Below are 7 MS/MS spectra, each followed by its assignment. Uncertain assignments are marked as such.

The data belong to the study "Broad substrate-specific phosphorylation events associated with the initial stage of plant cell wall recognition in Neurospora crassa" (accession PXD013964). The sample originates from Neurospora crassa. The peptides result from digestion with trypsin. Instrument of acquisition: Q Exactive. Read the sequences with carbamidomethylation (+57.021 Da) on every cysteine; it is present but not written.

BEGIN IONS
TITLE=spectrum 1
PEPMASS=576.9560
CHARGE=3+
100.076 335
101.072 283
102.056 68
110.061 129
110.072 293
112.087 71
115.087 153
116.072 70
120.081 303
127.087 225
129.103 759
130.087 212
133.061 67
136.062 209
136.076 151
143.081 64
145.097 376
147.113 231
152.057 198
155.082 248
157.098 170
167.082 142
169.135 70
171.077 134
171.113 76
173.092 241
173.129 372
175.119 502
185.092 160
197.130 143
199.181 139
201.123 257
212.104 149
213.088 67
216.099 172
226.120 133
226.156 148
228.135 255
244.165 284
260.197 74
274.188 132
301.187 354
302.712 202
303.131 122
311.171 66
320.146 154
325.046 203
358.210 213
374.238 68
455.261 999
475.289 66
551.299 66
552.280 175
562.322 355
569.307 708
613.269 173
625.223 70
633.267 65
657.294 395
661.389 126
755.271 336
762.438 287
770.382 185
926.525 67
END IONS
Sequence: RSTS(ph)QDLVTVSTNLK [low]; alternatively RS(ph)TSQDLVTVSTNLK [very low]; alternatively RST(ph)SQDLVTVSTNLK [very low]
Source protein: TORC1 subunit TCO89 (NCU04795, Q7S6P0)
Protein positions: 110-124
Peak identities under the best match: 147.11 y1, 260.20 y2, 374.24 y3, 475.29 y4, 562.32 y5, 661.39 y6, 762.44 y7, 755.27 b6, 129.10 y1-H2O, 130.09 y1-NH3, 657.29 b6-H3PO4, 770.38 b7-H3PO4, 101.07 immonium Q, 112.09 immonium R-NH3

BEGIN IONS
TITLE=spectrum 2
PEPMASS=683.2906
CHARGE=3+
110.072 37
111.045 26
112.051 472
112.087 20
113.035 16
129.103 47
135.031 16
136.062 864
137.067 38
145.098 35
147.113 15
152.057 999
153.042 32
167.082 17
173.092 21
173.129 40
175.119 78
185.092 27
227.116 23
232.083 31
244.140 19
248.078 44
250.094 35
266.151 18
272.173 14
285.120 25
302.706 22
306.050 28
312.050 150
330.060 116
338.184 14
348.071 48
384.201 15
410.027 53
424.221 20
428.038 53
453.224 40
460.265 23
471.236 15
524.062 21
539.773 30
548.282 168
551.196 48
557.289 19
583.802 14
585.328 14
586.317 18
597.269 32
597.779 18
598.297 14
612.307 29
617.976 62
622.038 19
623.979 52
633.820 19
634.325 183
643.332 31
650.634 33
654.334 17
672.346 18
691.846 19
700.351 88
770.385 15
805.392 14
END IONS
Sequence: SRS(ph)AS(ph)PPASGVAGEESSRR [medium]; alternatively S(ph)RSAS(ph)PPASGVAGEESSRR [very low]
Peak identities under the best match: 175.12 y1, 634.33 y5, 700.35 y14++, 244.14 b2, 691.85 y14-NH3++, 770.39 y16-H3PO4++, 227.12 b2-NH3, 384.20 b4-H3PO4, 551.20 b5-H3PO4, 650.63 precursor-H3PO4+++, 112.09 immonium R-NH3

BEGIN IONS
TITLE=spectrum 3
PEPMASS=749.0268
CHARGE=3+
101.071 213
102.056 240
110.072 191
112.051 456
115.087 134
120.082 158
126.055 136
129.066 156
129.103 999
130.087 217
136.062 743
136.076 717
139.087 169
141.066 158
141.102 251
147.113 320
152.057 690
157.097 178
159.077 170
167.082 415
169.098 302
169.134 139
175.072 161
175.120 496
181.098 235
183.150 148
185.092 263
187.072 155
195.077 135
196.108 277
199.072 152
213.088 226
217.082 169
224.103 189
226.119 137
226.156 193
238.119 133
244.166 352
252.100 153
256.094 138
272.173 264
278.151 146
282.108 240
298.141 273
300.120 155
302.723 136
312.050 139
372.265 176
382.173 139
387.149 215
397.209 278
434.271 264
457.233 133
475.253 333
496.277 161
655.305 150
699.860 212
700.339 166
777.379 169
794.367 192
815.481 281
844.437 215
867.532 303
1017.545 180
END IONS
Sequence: SSET(ph)PPPVDTTDAPAEVVKPK [medium]; alternatively SSETPPPVDTT(ph)DAPAEVVKPK [very low]
Peak identities under the best match: 147.11 y1, 244.17 y2, 372.27 y3, 867.53 y8, 434.27 y8++, 175.07 b2, 129.10 y1-H2O, 130.09 y1-NH3, 226.16 y2-H2O, 387.15 b4-H3PO4, 777.38 b8-H3PO4, 102.06 immonium E

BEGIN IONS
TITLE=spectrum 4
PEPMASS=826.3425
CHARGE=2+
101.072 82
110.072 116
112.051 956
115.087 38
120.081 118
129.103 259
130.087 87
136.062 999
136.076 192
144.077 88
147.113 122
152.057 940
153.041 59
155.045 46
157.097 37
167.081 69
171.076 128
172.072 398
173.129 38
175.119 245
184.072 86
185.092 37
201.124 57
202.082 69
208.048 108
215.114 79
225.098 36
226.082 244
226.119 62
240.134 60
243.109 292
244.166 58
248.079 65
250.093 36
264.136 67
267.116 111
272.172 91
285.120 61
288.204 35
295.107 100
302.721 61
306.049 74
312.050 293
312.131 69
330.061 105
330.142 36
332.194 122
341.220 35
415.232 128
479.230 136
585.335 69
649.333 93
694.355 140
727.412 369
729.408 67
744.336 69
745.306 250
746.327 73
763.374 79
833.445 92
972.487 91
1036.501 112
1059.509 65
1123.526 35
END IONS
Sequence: NGASTSGS(ph)FNGIM(ox)GQK [medium]; alternatively NGASTS(ph)GSFNGIM(ox)GQK [very low]; alternatively NGAST(ph)SGSFNGIM(ox)GQK [very low]
Source protein: RCM-1 (rcm-1, V5INE2)
Protein positions: 898-913
Peak identities under the best match: 147.11 y1, 332.19 y3, 479.23 y4, 649.33 y6, 763.37 y7, 172.07 b2, 243.11 b3, 330.14 b4, 129.10 y1-H2O, 130.09 y1-NH3, 415.23 y4-CH4SO, 585.34 y6-CH4SO, 1036.50 y10-H3PO4, 1123.53 y11-H3PO4, 155.05 b2-NH3, 225.10 b3-H2O, 226.08 b3-NH3, 312.13 b4-H2O, 144.08 a2, 215.11 a3, 101.07 immonium Q, 120.08 immonium F

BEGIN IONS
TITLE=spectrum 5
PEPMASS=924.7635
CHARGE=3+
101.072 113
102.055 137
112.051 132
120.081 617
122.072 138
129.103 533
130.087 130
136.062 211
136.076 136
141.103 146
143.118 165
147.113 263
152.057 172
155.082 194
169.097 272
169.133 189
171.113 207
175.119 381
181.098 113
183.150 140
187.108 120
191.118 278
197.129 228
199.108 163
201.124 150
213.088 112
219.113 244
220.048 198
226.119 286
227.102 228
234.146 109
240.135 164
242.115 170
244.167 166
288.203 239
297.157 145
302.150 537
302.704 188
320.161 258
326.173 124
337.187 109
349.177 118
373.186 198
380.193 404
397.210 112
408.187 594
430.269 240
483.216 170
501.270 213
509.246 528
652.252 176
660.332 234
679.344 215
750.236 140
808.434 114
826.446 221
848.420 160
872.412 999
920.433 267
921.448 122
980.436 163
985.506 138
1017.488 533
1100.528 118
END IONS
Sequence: AFTAPGSLSFPGAAGELT(ph)PPTSTANSDK [medium]; alternatively AFTAPGSLS(ph)FPGAAGELTPPTSTANSDK [very low]; alternatively AFTAPGS(ph)LSFPGAAGELTPPTSTANSDK [very low]
Source protein: TATA-binding protein (NCU04770, Q7RVB4)
Protein positions: 16-43
Peak identities under the best match: 147.11 y1, 920.43 y9, 1017.49 y10, 509.25 y10++, 219.11 b2, 320.16 b3, 129.10 y1-H2O, 130.09 y1-NH3, 1100.53 y11-H3PO4, 848.42 y18-H3PO4++, 302.15 b3-H2O, 373.19 b4-H2O, 191.12 a2, 226.12 int(APG), 242.12 int(PGS), 297.16 int(PGAA), 102.06 immonium E, 120.08 immonium F

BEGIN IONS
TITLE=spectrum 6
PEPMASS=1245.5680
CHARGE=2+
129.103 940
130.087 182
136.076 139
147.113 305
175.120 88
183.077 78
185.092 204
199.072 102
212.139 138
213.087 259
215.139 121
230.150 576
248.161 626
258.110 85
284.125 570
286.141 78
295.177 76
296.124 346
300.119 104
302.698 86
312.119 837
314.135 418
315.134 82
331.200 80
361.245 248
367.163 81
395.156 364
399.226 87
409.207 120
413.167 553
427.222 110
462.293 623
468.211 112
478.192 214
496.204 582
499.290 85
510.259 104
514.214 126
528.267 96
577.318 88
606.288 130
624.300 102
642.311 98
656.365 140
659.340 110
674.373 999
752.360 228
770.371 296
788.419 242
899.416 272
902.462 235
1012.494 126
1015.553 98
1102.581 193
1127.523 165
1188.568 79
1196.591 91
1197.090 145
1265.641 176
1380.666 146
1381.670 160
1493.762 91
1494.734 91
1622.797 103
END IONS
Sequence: (ac)-AS(ph)ETTKQEIDYSLNNPDTLTK [low]; alternatively (ac)-ASET(ph)TKQEIDYSLNNPDTLTK [very low]; alternatively (ac)-ASETT(ph)KQEIDYSLNNPDTLTK [very low]
Source protein: Curved DNA-binding protein (NCU00422, U9W548)
Protein positions: 2-22
Peak identities under the best match: 147.11 y1, 248.16 y2, 361.25 y3, 462.29 y4, 577.32 y5, 674.37 y6, 788.42 y7, 902.46 y8, 1015.55 y9, 1102.58 y10, 1265.64 y11, 1380.67 y12, 1493.76 y13, 1622.80 y14, 129.10 y1-H2O, 130.09 y1-NH3, 230.15 y2-H2O, 656.37 y6-H2O, 183.08 b2-H3PO4, 312.12 b3-H3PO4, 413.17 b4-H3PO4, 514.21 b5-H3PO4, 642.31 b6-H3PO4, 770.37 b7-H3PO4, 899.42 b8-H3PO4, 1012.49 b9-H3PO4, 1127.52 b10-H3PO4, 1196.59 precursor-H3PO4++, 185.09 int(PD-CO), 213.09 int(PD), 215.14 int(TL), 258.11 int(QE), 296.12 int(PDT-H2O), 314.14 int(PDT), 331.20 int(TTK), 427.22 int(PDTL), 499.29 int(KQEI), 528.27 int(PDTLT), 136.08 immonium Y, 1197.09 precursor-H3PO4++ iso1, 1381.67 y12 iso1

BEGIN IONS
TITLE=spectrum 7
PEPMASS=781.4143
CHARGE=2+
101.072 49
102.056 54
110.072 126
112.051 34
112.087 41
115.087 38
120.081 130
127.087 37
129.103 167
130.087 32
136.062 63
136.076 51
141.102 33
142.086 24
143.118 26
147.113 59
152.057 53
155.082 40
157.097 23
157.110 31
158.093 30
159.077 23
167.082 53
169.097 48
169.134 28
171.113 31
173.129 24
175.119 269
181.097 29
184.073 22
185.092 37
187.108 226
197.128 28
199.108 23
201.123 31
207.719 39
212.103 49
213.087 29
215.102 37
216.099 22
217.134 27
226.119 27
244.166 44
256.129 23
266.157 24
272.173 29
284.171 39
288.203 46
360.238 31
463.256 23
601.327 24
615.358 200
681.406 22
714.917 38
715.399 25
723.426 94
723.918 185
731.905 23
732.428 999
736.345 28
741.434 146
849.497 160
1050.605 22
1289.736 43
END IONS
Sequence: RVASPAVVS(ph)PGTGKR [fairly high]
Modified residues: phosphorylation on S9
Matched intensity: 42%
Bonds covered: 4 of 14
Source protein: Uncharacterized protein (NCU07192, Q1K5V2)
Protein positions: 817-831
Peak identities: 175.12 y1, 360.24 y3, 615.36 y6, 681.41 b7, 157.11 y1-H2O, 158.09 y1-NH3, 1050.61 y11-H3PO4, 849.50 b9-H3PO4, 1289.74 b14-H3PO4, 732.43 precursor-H3PO4++, 216.10 int(GTG), 256.13 int(ASP), 112.09 immonium R-NH3